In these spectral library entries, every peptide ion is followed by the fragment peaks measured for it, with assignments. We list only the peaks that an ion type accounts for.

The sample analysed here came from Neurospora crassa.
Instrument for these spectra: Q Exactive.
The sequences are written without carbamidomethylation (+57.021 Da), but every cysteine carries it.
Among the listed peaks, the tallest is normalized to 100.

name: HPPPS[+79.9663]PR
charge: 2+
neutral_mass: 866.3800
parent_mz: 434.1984
moz: [110.072,112.087,157.109,158.093,175.119,215.114,235.119,254.162,268.153,272.172,316.682,341.194,438.247,535.300,632.353]
rel: [66,40,22,44,100,14,48,96,18,54,14,15,24,24,23]
label: ["imm H","imm R-NH3","y1-H2O","y1-NH3","y1","b4 2+","b2","y2-H2O","y5-H3PO4 2+","y2","y6-H3PO4 2+","y3-H3PO4","y4-H3PO4","y5-H3PO4","y6-H3PO4"]
Conf.: 0.99